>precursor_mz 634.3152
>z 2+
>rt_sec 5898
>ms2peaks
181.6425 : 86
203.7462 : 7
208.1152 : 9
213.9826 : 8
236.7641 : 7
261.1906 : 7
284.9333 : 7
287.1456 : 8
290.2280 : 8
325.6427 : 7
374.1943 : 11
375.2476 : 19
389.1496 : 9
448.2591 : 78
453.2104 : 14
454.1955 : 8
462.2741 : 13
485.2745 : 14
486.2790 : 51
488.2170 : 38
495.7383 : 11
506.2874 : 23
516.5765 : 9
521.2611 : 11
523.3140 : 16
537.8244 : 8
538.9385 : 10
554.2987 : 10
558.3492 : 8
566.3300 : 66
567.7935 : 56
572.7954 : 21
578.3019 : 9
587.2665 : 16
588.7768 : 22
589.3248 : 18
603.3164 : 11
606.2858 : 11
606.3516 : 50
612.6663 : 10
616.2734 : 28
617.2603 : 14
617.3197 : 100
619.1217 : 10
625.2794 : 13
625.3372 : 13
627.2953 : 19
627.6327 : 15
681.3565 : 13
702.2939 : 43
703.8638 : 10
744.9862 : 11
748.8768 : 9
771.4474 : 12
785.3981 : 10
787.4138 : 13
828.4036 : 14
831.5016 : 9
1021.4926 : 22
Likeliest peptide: NIPGALDPNEID (90%)
Formula: C54H86N14O21 | Matched intensity: 14% | Backbone bonds with an ion: 3 of 11 | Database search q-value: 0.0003 | Measured neutral mass: 1266.616 Da | Stretches of unproven order: N1-L6, P8-E10, I11-D12
Fragment matches:
566.3300,b6
587.2665,y5
681.3565,b7
702.2939,y6
1021.4926,b10

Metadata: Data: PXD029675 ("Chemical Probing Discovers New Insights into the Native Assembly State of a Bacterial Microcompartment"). Sample species: Salmonella enterica subsp. enterica serovar Typhimurium str. LT2. The peptides come from proteins digested with trypsin. Setup: Orbitrap Fusion Lumos, CID.